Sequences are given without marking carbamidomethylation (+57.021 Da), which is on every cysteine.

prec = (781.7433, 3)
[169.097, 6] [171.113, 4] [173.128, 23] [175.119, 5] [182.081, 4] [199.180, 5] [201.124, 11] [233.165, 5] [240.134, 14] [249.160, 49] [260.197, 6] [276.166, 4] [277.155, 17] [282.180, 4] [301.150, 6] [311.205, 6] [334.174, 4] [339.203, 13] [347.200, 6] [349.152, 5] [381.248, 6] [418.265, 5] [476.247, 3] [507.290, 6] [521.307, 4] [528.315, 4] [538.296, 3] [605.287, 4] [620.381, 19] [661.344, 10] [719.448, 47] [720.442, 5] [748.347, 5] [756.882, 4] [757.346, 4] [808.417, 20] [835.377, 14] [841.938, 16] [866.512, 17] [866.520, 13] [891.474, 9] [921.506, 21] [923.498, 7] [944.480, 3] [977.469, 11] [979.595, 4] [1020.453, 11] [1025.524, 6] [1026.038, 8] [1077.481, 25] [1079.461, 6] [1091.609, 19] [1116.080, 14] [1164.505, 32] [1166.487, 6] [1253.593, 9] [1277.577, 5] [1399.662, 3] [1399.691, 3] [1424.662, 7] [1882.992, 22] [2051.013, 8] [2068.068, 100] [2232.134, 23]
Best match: TVPAAVPAIVFLSGGQSE(me)EEATR (prob. 90%)
Explained intensity: 41%
Backbone bonds with an ion: 13 of 22
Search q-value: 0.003
Order taken from the database: T1-V2, P3-V10, G15-Q16
Marked peaks: 173.128 = a2+; 175.119 = y1+; 201.124 = b2+; 240.134 = internal PAA; 276.166 = y2+; 282.180 = internal PAI; 339.203 = internal VPAA; 347.200 = y3+; 381.248 = internal VPAI; 476.247 = y4+; 507.290 = internal PAAVPA; 521.307 = b6-H2O+; 528.315 = internal PAIVF; 605.287 = y5+; 748.347 = y6+; 835.377 = y7+; 1020.453 = y9+; 1077.481 = y10+; 1164.505 = y11+; 1277.577 = y12+; 1424.662 = y13+; 2051.013 = b21-NH3+; 2068.068 = b21+

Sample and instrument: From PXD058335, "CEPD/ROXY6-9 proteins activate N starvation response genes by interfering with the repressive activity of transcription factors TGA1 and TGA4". Source species: Arabidopsis thaliana. Roots labeled with 150 µM biotin for 1 h; streptavidin bead enrichment of biotinylated proteins, SDS-PAGE in-gel trypsin digest, C18 StageTip cleanup; nanoLC-MS/MS on Q Exactive HF, DDA top10 HCD. Sample conditions: strain: Col-0; material: root; treatment: biotin 150 µM, 1 h; extract: streptavidin pull-down of biotinylated proteins. The digestion used trypsin. What were the spectra measured on? Q Exactive HF. The software merged each recognised isotope cluster into one peak at charge 1.